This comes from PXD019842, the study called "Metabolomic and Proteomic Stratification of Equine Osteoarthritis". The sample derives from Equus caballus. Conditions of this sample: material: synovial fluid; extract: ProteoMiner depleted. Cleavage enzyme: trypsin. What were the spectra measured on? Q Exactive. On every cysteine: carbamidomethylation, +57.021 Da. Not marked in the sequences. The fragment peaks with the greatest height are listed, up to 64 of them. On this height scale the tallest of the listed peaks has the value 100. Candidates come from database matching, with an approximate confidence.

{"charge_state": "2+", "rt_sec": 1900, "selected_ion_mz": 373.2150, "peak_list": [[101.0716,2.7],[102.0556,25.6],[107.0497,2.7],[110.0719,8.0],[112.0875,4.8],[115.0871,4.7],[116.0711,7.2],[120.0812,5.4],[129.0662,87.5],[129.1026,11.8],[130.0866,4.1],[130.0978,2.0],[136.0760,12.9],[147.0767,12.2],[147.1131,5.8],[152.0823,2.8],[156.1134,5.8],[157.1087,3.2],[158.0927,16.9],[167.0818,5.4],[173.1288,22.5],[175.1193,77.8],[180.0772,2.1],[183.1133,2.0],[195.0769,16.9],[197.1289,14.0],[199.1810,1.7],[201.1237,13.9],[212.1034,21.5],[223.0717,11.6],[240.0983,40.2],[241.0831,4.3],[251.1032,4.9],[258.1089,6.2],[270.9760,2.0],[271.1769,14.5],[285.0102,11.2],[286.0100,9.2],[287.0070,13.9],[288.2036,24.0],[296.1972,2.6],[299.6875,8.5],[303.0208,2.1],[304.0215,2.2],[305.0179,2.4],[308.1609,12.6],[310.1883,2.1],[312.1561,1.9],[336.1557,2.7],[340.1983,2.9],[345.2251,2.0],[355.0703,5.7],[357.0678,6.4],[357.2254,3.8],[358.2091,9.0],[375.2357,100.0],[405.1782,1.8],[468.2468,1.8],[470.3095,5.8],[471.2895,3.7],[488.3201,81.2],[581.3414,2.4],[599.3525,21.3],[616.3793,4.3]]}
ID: GAELLSR - possible; or GAELSLR - unlikely
Labelled peaks under the best match: 175.1193 y1, 375.2357 y3, 488.3201 y4, 129.0662 b2, 258.1089 b3, 157.1087 y1-H2O, 158.0927 y1-NH3, 357.2254 y3-H2O, 358.2091 y3-NH3, 470.3095 y4-H2O, 471.2895 y4-NH3, 599.3525 y5-H2O, 240.0983 b3-H2O, 101.0716 a2, 173.1288 int. LS-CO, 183.1133 int. LS-H2O, 201.1237 int. LS, 102.0556 imm(E), 112.0875 imm(R-NH3)